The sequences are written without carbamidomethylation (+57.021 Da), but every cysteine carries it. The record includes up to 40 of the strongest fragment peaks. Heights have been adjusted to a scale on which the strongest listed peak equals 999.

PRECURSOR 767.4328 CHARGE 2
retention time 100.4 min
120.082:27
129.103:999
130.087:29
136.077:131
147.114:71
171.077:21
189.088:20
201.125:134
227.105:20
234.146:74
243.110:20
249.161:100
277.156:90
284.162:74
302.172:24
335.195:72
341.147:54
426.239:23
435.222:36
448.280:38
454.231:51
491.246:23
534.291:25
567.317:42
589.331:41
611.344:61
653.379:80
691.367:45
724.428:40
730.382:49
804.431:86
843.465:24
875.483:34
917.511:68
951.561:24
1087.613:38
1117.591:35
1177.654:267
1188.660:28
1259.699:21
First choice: DIKPENILYLTSK
Match confidence: almost certain, 99%
Close rivals: none in contention
Modifications: none
Precursor error: +3.9 ppm
Matched intensity: 75%
Bonds covered: 9 of 12
Taxon: Candida albicans
Order taken from the database: D1-I2, P4-E5, N6-I7
Peak labels: y1-H2O 129.103 | y1-NH3 130.087 | Imm-Y 136.077 | y1 147.114 | a2 201.125 | y2 234.146 | internal LTS-H2O 284.162 | internal LTS 302.172 | y3 335.195 | internal PEN 341.147 | y4 448.280 | internal PENI 454.231 | internal PENIL 567.317 | y10++ 589.331 | y5 611.344 | y11++ 653.379 | y6 724.428 | internal PENILY 730.382 | y8 951.561 | y10 1177.654
Likely also present: IYATGIIGNVVNSSK/2 at m/z 768.43, with b2 277.156 | y4 435.222 | y5 534.291 | y8 804.431 | y9 917.511 | y11 1087.613 | y12 1188.660 | y13 1259.699

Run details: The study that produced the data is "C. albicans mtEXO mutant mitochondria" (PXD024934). Material from Candida albicans was analysed. Sample conditions: material: isolated mitochondria; extract: FASP trypsin digest. Digestion of the proteins employed trypsin. These are HCD spectra acquired on LTQ Orbitrap Elite.